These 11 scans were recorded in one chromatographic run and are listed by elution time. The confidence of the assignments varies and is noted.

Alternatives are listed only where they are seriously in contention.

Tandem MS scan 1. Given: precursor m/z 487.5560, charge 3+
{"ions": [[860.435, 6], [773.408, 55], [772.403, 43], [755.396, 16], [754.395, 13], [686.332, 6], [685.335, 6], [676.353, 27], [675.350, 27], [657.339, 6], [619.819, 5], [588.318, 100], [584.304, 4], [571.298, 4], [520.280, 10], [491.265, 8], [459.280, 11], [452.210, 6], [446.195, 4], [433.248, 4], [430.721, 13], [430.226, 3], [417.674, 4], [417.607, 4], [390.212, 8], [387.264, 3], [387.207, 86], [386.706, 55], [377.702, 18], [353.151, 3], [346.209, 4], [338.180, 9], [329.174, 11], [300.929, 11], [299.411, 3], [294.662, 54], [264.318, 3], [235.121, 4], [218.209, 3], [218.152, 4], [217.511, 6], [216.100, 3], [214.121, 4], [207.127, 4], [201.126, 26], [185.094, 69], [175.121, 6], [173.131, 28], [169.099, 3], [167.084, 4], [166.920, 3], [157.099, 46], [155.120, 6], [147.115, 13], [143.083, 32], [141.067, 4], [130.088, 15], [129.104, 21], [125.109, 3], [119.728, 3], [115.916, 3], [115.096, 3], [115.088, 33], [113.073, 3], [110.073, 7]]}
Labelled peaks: none made
Interpretation: none found

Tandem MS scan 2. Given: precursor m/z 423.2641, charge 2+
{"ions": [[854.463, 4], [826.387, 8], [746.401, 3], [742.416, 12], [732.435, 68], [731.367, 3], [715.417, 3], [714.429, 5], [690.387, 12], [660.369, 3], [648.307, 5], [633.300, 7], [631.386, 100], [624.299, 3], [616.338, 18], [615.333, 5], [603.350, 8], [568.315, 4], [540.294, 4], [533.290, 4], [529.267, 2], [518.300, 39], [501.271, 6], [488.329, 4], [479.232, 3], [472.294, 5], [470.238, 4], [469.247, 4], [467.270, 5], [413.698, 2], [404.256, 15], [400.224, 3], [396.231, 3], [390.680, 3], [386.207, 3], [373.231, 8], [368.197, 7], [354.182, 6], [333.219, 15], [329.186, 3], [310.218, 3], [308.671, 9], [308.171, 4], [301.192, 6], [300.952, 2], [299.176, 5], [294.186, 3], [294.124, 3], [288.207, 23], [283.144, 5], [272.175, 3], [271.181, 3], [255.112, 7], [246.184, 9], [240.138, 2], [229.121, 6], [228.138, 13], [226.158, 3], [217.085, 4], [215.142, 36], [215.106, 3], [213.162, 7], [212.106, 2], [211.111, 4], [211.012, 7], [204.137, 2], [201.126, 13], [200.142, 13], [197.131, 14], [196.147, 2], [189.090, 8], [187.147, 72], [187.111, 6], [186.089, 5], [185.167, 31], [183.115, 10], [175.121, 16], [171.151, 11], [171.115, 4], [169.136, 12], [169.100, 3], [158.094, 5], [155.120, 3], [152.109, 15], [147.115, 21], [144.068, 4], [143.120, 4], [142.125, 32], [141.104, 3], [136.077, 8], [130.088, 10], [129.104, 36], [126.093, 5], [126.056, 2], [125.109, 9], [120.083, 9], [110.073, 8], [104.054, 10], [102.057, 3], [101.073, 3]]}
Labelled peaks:
y1	147.115
y2	246.184
y3	333.219
y4	404.256
y5	518.300
y6	631.386
y7	732.435
b2	215.142
y1-H2O	129.104
y1-NH3	130.088
y5-NH3	501.271
y7-H2O	714.429
b2-H2O	197.131
b3-H2O	310.218
a2	187.147
NA-CO internal	158.094
SV-H2O internal	169.100
NA internal	186.089
SV internal	187.111
LN-CO internal	200.142
LN internal	228.138
LNA internal	299.176
TLN internal	329.186
LNAS internal	386.207
TLNA internal	400.224
Interpretation: LTLNASVK
Reliability: 99%
Other contenders: nothing close
Formula: C37H68N10O12
Error: +14.0 ppm
Cleavages seen: 7 of 7

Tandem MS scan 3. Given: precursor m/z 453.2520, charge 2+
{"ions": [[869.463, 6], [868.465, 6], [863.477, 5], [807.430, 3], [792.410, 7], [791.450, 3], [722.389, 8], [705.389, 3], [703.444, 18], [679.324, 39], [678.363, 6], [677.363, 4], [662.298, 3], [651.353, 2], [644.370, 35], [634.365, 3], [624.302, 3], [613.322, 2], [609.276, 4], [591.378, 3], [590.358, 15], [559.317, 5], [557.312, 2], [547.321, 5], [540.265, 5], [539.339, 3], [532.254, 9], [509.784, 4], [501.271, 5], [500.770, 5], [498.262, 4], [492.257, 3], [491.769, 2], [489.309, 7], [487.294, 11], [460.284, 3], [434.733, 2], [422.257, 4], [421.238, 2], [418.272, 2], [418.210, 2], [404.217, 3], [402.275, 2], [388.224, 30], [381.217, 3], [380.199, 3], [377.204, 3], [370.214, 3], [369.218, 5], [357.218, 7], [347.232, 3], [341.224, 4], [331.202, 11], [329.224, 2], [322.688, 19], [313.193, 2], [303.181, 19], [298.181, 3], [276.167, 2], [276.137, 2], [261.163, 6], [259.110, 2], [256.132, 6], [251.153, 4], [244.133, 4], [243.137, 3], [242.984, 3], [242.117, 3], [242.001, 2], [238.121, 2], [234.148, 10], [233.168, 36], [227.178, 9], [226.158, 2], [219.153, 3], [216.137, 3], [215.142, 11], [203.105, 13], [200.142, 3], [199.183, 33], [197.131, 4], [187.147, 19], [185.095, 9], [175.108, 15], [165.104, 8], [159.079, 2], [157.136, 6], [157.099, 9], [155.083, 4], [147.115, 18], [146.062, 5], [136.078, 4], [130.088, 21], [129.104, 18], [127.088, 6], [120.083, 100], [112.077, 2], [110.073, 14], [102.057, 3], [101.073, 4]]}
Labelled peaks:
y2	303.181
y3	418.210
y4	532.254
y5	679.324
y6	792.410
b2	227.178
y5-NH3	662.298
a2	199.183
immonium Q	101.073
immonium F	120.083
Interpretation: LLFNDQR
Reliability: 80%
Other contenders: anything else (20%)
Further peaks fit a co-eluting peptide: LELHGTAFVGPSK, 3+, precursor 452.59. Ions: y1 147.115, y2 234.148, b2 243.137, y3 331.202, y4 388.224, y5 487.294, y6 634.365, b6 651.353, b7 722.389, y9 863.477, b8 869.463

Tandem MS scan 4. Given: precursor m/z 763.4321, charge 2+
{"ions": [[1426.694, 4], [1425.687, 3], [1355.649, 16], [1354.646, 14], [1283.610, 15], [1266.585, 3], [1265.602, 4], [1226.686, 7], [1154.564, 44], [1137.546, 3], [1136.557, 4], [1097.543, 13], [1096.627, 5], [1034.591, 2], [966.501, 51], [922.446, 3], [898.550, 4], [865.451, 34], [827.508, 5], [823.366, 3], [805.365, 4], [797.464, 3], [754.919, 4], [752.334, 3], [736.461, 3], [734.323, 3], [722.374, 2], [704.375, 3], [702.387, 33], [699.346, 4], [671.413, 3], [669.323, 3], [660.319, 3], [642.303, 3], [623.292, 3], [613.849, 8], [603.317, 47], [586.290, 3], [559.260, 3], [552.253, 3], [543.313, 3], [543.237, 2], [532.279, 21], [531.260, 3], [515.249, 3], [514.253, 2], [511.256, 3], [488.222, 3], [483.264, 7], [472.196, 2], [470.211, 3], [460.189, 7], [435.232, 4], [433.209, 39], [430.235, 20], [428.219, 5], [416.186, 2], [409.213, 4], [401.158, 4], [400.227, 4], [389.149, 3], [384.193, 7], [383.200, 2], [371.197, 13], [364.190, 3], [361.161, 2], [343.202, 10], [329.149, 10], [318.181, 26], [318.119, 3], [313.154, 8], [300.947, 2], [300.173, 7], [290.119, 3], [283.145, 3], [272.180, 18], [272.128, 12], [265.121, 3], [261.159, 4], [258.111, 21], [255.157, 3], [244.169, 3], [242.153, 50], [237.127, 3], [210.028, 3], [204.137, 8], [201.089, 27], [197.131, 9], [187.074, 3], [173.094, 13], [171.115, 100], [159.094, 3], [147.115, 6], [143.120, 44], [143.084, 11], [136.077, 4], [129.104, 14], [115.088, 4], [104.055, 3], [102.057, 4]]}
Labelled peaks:
y1	147.115
y2	204.137
y4	430.235
y5	543.313
y6	671.413
y8	827.508
y9	898.550
y12	1226.686
y12 2+	613.849
b2	300.173
b6	699.346
b10	1096.627
y1-H2O	129.104
b9-H2O 2+	483.264
a2	272.180
precursor-NH3 2+	754.919
immonium E	102.057
immonium W	159.094
Interpretation: WIAEQAGVKIPEGK
Reliability: 99%
Other contenders: nothing close
Formula: C70H112N18O20
Error: +12.8 ppm
Cleavages seen: 8 of 13
Further peaks fit a co-eluting peptide: VAAEGMTYVAVDGNK, 2+, precursor 762.88. Ions: b2 171.115, b3 242.153, y2 261.159, y3 318.181, b4 371.197, b5 428.219, y4 433.209, y5 532.279, b6 559.260, y6 603.317, y7 702.387, y8 865.451, b9 922.446, y9 966.501, y10 1097.543, y11 1154.564, y12 1283.610, y13 1354.646, y14 1425.687

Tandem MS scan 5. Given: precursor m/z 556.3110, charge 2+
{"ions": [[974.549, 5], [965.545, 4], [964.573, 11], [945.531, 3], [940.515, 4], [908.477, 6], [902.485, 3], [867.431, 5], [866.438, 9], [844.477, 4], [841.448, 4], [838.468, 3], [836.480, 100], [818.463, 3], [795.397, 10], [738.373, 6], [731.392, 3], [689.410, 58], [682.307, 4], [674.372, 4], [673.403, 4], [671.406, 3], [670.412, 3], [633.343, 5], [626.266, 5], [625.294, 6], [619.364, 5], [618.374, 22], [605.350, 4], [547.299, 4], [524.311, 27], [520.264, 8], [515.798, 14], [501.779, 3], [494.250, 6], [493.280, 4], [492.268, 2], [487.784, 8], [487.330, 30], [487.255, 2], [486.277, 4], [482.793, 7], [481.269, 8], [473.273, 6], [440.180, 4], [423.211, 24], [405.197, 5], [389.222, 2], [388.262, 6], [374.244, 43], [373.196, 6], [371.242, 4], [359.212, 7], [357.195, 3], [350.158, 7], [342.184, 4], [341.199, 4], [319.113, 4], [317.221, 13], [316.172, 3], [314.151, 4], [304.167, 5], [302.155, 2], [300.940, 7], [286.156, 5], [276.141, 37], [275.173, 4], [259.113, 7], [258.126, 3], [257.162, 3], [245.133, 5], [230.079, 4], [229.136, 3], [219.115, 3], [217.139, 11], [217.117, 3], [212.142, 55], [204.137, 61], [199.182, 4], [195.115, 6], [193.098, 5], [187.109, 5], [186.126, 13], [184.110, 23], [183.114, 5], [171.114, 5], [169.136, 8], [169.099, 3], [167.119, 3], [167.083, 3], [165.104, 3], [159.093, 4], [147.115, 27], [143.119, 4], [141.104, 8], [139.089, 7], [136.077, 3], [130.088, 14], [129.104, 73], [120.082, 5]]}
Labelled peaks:
y1	147.115
y2	204.137
y3	317.221
y4	374.244
y5	487.330
y6	618.374
y7	689.410
y8	836.480
y9	964.573
y9 2+	482.793
b2	276.141
b3	423.211
b4	494.250
b5	625.294
b6	738.373
b7	795.397
b8	908.477
y1-H2O	129.104
y1-NH3	130.088
y2-H2O	186.126
y2-NH3	187.109
b2-CH4SO	212.142
b2-NH3	259.113
b3-CH4SO	359.212
b3-H2O	405.197
precursor-CH4SO 2+	524.311
IG-CO internal	143.119
IG internal	171.114
MI-CO internal	217.139
FA internal	219.115
MI internal	245.133
MIG internal	302.155
AMI internal	316.172
FAM internal	350.158
AMIG internal	373.196
immonium F	120.082
Interpretation: M(+15.99)KFAMIGLGK
Reliability: 99%
Other contenders: nothing close
Formula: C50H86N12O12S2
Error: +13.0 ppm
Cleavages seen: 9 of 9

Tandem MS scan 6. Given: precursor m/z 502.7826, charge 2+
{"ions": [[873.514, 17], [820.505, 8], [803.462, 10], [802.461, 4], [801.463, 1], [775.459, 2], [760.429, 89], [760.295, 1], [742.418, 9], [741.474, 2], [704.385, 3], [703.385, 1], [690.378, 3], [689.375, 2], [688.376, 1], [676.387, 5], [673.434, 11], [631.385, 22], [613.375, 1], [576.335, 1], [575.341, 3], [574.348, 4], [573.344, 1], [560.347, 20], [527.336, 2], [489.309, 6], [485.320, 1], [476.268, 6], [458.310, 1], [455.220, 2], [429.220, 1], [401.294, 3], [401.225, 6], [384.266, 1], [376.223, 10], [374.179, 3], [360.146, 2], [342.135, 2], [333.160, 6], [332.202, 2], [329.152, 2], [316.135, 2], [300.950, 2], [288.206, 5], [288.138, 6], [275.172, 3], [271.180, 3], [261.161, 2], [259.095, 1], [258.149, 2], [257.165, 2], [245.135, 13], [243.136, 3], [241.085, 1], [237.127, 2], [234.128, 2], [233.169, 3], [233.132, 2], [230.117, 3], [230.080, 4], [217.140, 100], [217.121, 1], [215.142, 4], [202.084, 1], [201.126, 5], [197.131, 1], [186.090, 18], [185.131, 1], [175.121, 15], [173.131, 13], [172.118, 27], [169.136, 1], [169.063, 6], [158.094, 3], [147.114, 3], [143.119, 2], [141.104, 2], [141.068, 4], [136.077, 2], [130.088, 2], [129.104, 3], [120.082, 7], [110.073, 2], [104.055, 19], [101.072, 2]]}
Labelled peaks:
y1	175.121
y2	288.206
y3	401.294
y5	631.385
y6	760.429
y7	873.514
b2	245.135
b3	374.179
y1-NH3	158.094
y2-NH3	271.180
y3-NH3	384.266
y5-H2O	613.375
y6-H2O	742.418
a2	217.140
TL-H2O internal	197.131
TL internal	215.142
EE-H2O internal	241.085
IE internal	243.136
EE internal	259.095
EET-H2O internal	342.135
EET internal	360.146
immonium M	104.055
Interpretation: MIEETLLR
Reliability: 99%
Other contenders: nothing close
Formula: C43H77N11O14S
Error: +13.4 ppm
Cleavages seen: 6 of 7
Further peaks fit a co-eluting peptide: ANFLAITQK, 2+, precursor 503.30. Ions: y1 147.114, b2 186.090, y2 275.172, b3 333.160, y3 376.223, y4 489.309, y5 560.347, y6 673.434, y7 820.505

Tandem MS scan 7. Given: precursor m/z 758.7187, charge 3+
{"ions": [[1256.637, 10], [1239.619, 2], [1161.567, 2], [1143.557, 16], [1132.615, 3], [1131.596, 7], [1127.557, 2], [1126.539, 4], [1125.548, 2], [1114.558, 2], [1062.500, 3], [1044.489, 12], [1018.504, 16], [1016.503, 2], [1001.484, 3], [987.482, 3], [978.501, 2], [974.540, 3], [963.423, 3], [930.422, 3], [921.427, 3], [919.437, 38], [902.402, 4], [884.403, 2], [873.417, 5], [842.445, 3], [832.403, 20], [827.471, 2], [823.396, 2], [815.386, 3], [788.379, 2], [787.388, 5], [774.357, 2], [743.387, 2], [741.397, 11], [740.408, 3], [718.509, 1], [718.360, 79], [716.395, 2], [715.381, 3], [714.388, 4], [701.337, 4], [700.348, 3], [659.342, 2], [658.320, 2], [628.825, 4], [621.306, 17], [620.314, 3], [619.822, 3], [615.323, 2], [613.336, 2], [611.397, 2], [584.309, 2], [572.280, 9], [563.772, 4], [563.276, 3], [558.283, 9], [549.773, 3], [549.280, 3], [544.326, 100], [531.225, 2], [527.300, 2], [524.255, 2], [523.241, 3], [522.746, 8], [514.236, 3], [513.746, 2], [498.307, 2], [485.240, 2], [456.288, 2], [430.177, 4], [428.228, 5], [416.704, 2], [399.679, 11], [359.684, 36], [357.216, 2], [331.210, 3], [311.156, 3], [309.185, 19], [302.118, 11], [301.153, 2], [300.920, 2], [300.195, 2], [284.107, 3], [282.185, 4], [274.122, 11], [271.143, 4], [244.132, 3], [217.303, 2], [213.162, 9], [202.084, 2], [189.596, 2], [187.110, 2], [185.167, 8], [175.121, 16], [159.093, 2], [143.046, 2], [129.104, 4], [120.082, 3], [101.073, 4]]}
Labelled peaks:
y1	175.121
y4	524.255
y5	621.306
y5 2+	311.156
y6	718.360
y6 2+	359.684
y7	832.403
y7 2+	416.704
y8	919.437
y9	1018.504
y10	1131.596
b2	302.118
b3	430.177
b4	531.225
b6	774.357
b7	873.417
b9	1044.489
b9 2+	522.746
b10	1143.557
b10 2+	572.280
b11	1256.637
b11 2+	628.825
y6-H2O	700.348
y6-NH3	701.337
y7-NH3	815.386
y8-NH3	902.402
y9-NH3	1001.484
y10-NH3	1114.558
y18-NH3 2+	978.501
b2-H2O	284.107
b9-H2O 2+	513.746
b9-NH3 2+	514.236
b10-H2O	1125.548
b10-NH3	1126.539
b10-H2O 2+	563.276
b10-NH3 2+	563.772
b11-NH3	1239.619
b11-H2O 2+	619.822
b11-NH3 2+	620.314
a2	274.122
VL-CO internal	185.167
VS internal	187.110
SN internal	202.084
VL internal	213.162
DK internal	244.132
VNG internal	271.143
LVS-H2O internal	282.185
LVS internal	300.195
VSN internal	301.153
immonium Q	101.073
immonium W	159.093
Interpretation: DWQTDKVNGVLVSNPPYGER
Reliability: 99%
Other contenders: nothing close
Formula: C100H152N28O33
Error: +11.7 ppm
Cleavages seen: 14 of 19

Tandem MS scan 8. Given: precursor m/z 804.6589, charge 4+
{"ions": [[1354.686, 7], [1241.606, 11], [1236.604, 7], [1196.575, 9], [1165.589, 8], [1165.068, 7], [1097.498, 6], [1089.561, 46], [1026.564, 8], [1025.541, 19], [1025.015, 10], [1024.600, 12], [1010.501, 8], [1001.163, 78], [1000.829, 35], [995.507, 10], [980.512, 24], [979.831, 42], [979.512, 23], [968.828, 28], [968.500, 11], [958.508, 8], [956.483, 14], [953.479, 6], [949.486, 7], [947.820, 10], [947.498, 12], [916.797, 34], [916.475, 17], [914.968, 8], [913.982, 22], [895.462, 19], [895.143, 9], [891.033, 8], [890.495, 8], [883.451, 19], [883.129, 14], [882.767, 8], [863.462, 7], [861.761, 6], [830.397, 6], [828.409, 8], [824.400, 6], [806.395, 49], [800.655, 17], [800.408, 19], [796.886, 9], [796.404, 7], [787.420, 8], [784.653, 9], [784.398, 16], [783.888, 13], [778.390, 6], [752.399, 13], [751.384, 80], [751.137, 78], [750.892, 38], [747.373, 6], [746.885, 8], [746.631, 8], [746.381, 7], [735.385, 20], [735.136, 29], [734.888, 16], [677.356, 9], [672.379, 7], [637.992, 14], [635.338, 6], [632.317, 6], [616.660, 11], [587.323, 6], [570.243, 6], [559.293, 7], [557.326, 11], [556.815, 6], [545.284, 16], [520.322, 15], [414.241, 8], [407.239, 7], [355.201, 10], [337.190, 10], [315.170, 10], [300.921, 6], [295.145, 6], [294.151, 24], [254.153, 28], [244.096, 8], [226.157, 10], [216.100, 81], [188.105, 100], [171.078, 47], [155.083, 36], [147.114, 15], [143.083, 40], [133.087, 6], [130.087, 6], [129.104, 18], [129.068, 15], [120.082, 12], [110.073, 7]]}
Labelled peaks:
y1	147.114
y2	294.151
y3	407.239
y4	520.322
y5	635.338
y7	863.462
y9	1089.561
y9 2+	545.284
y10	1236.604
y14 2+	824.400
y22 2+	1165.068
y25 3+	882.767
y26 3+	916.475
y27 3+	949.486
y28 3+	968.500
y29 3+	1000.829
b2	216.100
b25 2+	1241.606
y1-H2O	129.104
y1-NH3	130.087
b3-H2O	295.145
a2	188.105
precursor-NH3 4+	800.408
PGV internal	254.153
NSL internal	315.170
TPGV internal	355.201
PGVTGF internal	559.293
PEEVD internal	570.243
immonium H	110.073
immonium F	120.082
precursor-NH3 4+ M+1	800.655
y28 3+ M+1	968.828
y29 3+ M+1	1001.163
Interpretation: NTPGVTGFLGSHGAGSKPNSLM(+15.99)PEEVDLLM(+15.99)K
Reliability: 99%
Other contenders: nothing close
Formula: C138H223N37O47S2
Error: +13.2 ppm
Cleavages seen: 16 of 30

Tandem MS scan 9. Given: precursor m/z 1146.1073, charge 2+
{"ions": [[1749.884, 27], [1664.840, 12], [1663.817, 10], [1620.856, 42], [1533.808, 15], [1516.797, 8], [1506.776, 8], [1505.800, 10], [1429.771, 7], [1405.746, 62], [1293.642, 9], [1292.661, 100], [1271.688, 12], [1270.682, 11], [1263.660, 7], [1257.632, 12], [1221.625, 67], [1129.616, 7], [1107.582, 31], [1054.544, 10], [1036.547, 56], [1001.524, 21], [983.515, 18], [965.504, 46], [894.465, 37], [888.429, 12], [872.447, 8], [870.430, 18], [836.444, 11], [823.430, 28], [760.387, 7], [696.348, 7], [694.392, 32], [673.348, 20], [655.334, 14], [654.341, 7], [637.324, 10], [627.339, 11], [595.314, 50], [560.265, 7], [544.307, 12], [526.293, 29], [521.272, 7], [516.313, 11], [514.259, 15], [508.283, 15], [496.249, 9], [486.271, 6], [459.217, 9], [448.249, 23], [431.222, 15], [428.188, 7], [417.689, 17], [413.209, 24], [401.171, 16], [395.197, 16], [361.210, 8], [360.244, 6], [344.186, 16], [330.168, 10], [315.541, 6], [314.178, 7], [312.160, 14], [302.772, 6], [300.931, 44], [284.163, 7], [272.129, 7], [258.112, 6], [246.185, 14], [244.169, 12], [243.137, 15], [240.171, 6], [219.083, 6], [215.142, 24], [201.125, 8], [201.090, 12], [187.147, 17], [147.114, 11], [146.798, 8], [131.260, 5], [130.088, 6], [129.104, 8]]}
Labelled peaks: none made
Interpretation: unknown

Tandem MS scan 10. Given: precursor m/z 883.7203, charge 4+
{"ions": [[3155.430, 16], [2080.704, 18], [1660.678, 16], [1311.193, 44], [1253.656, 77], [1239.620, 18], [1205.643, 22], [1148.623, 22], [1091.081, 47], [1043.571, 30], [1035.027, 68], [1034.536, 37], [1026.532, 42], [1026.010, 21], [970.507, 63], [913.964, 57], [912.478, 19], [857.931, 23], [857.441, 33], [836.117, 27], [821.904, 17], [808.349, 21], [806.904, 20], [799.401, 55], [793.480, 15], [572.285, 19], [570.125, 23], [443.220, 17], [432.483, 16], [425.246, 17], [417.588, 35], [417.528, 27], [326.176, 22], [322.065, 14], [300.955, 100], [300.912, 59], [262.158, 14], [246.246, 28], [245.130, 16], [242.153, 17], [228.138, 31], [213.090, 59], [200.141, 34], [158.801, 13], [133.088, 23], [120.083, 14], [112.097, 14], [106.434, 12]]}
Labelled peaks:
y3	443.220
y9	1043.571
y14 2+	806.904
y16 2+	913.964
y17 2+	970.507
y18 2+	1034.536
y19 2+	1091.081
y22 2+	1253.656
y22 3+	836.117
b2	228.138
b7	799.401
b8	912.478
b9	1026.532
y18-NH3 2+	1026.010
b4-NH3	425.246
a2	200.141
PD internal	213.090
QL internal	242.153
PDI internal	326.176
Interpretation: QVLTDNQLNPDIIQLITDTSHESVSTLLHMR
Reliability: 90%
Other contenders: nothing close
Formula: C151H251N43O52S
Error: +13.6 ppm
Cleavages seen: 11 of 30

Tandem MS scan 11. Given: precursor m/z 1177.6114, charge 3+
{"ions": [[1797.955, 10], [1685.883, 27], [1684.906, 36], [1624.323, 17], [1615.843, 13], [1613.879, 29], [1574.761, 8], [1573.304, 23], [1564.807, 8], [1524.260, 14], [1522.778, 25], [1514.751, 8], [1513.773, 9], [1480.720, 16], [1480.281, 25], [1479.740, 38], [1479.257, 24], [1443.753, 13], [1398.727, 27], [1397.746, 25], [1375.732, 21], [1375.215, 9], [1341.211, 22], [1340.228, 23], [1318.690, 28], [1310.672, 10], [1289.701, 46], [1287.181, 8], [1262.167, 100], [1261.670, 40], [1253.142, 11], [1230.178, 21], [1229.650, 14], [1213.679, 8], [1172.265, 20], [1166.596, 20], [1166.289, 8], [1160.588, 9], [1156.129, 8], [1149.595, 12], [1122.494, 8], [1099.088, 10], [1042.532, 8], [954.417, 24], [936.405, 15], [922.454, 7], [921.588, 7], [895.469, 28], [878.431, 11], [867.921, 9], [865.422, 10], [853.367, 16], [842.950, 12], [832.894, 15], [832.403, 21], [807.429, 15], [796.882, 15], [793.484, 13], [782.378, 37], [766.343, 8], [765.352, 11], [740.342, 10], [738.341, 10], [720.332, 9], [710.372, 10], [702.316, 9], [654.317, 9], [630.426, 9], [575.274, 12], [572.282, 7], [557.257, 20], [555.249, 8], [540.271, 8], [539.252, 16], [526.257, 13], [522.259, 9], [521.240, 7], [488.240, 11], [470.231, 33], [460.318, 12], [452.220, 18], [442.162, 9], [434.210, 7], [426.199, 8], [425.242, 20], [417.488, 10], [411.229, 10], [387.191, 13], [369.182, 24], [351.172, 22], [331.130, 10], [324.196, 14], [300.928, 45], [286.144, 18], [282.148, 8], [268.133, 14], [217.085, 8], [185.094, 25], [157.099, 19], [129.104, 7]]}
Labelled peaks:
y13	1513.773
y15 2+	865.422
y18 2+	1042.532
y19 2+	1099.088
y22 2+	1261.670
y23 2+	1318.690
y24 2+	1375.215
b3	324.196
b4	425.242
b5	540.271
b6	654.317
b7	782.378
b8	895.469
b27 2+	1480.281
y22-NH3 2+	1253.142
b5-H2O	522.259
b7-NH3	765.352
b8-NH3	878.431
y22 2+ M+1	1262.167
Interpretation: (-17.03)-QVLTDNQLNPDIIQLITDTSHESVSTLLHM(+15.99)R
Reliability: 90%
Other contenders: nothing close
Formula: C151H248N42O53S
Error: +11.4 ppm
Cleavages seen: 12 of 30

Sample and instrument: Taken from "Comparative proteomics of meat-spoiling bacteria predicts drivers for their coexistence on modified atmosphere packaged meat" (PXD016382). Sample conditions: material: bacterial cells; medium: meat simulation medium; time: exponential growth phase. The digestion used trypsin. Measured on Q Exactive HF-X (HCD).